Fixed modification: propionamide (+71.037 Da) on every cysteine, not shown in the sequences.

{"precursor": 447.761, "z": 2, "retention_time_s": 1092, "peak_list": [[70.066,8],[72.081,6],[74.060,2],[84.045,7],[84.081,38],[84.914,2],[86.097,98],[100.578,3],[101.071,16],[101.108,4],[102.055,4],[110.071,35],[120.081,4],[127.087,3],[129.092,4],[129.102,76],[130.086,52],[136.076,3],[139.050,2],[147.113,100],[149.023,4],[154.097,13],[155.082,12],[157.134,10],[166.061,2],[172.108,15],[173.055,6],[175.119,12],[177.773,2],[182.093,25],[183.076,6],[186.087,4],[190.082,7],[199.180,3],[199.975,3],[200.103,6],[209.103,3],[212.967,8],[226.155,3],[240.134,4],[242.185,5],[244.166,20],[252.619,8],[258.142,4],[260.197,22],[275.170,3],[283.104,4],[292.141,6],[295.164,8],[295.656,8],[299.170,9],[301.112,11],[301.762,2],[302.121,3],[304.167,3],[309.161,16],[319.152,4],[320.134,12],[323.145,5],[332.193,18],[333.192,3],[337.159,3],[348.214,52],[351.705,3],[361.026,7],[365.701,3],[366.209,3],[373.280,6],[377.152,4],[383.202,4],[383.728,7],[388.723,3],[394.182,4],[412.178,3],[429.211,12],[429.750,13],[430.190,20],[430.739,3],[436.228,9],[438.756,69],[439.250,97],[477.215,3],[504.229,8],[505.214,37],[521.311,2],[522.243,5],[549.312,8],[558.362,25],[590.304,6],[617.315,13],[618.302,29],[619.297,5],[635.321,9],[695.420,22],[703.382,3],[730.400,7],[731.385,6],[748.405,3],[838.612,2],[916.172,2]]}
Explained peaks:
147.11 y1+
86.10 L/I immonium
439.25 precursor-NH3++
129.10 y1-H2O+
438.76 precursor-H2O++
130.09 y1-NH3+
348.21 y6++
84.08 K-NH3 immonium
505.21 b5-NH3+
110.07 H immonium
618.30 b6-NH3+
558.36 y5+
182.09 b2-H2O+
260.20 y2+
695.42 y6+
309.16 a3+
101.07 a1+
172.11 a2+
617.32 b6-H2O+
320.13 b3-NH3+
299.17 internal GQL
635.32 b6+
436.23 internal HGQL
252.62 b5-H2O++
504.23 b5-H2O+
383.73 y7++
730.40 b7-H2O+
84.05 Q-NH3 immonium
731.39 b7-NH3+
373.28 y3+
183.08 b2-NH3+
200.10 b2+
522.24 b5+
242.19 y2-H2O+
323.15 internal HGQ
377.15 b4-NH3+
186.09 internal GQ
101.11 K immonium
319.15 b3-H2O+
394.18 b4+
337.16 b3+
209.10 internal AH
748.41 b7+
365.70 b7-H2O++
Plausible peptides:
- QAHGQLLK 0.99
Mods: none
Calculated monoisotopic mass: 893.5083 Da
Cleavages seen: 7 of 7
From protein: Glycerol-3-phosphate dehydrogenase [NAD(+)], cytoplasmic (GPD1, Q5EA88)
Observed mass: 893.507 Da
Cleavage: one end was not made by the enzyme
Order not shown by the fragments: none

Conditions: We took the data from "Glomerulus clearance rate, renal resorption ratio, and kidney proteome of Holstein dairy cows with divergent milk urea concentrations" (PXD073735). Sample source (organism): Bos taurus. Digestion was done with trypsin. Acquired on Q Exactive HF.